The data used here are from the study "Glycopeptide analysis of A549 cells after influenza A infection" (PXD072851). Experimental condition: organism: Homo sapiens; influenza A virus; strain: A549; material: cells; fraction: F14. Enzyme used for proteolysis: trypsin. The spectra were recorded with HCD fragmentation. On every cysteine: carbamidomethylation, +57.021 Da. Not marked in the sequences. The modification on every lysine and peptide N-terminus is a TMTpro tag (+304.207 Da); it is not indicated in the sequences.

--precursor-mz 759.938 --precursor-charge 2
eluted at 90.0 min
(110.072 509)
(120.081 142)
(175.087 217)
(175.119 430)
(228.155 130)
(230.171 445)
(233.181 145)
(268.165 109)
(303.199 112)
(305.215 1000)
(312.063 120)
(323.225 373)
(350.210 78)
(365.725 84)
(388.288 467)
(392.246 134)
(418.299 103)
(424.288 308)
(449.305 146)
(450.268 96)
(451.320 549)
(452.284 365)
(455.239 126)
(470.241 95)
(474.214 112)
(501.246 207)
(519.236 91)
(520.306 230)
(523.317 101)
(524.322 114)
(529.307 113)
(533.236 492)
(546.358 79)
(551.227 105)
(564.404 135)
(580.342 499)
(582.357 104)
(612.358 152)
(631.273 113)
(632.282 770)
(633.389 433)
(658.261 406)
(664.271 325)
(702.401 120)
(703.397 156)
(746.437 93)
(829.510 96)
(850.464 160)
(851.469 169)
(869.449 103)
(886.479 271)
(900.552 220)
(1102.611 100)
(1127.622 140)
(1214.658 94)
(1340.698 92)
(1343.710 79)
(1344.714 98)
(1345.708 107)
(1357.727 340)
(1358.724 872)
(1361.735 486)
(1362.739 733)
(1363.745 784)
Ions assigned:
175.119	y1 +R
886.479	y7
1127.622	y10 +GAL
392.246	b1 +S
520.306	b3 +GA
633.389	b4 +L
829.510	b6 +PV
900.552	b7 +A
869.449	y7-NH3
305.215	intact tag
Likeliest peptide: SGALPVAW[Oxidation]LER, uncertain
Precursor neutral mass: 1517.861 Da